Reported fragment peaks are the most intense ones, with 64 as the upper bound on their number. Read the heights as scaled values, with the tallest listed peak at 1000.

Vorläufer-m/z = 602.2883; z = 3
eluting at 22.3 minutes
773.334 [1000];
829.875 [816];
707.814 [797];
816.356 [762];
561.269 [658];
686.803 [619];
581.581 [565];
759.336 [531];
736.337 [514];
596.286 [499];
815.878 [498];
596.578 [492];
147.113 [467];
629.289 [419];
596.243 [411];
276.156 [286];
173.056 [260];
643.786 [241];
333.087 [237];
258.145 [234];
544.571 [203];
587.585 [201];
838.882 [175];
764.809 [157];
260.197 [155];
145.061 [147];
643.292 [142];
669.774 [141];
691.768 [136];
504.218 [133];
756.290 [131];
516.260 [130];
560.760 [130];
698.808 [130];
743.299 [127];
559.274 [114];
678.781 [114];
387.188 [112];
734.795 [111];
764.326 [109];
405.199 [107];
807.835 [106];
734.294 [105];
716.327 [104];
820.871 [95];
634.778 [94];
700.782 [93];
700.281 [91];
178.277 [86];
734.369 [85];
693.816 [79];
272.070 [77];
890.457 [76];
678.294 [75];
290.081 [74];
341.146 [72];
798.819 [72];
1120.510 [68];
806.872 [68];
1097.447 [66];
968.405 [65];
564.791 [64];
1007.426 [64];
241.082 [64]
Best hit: EEEEQRRAEEQMLK (fairly high, 90%)
Modified residues: none
Monoisotopic mass: 1803.8421 Da
Precursor error: +0.5 ppm
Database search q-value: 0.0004
Fragment annotation: 147.11 = y1 | 260.20 = y2 | 516.26 = y12+++ | 559.27 = y13+++ | 643.79 = b10++ | 707.81 = b11++ | 773.33 = b12++ | 829.88 = b13++ | 241.08 = b2-H2O | 634.78 = b10-H2O++ | 698.81 = b11-H2O++ | 764.33 = b12-H2O++ | 820.87 = b13-H2O++ | 596.29 = prec-H2O+++

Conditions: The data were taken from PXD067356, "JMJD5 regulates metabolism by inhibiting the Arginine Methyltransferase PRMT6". Organisms in this study: Homo sapiens and Mus musculus. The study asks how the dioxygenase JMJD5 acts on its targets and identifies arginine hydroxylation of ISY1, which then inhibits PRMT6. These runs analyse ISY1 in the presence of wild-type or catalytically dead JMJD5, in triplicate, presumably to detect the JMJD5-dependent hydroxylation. PAC digest on HILIC beads (KingFisher) with trypsin; nanoLC on 25 cm Aurora C18 column, 70 min gradient; Orbitrap Fusion Lumos, DIA mode (45 windows). Conditions of this sample: genotype: JMJD5 catalytically dead mutant. Protein digestion was performed with trypsin. Instrument: Orbitrap Fusion Lumos (fragmentation by HCD).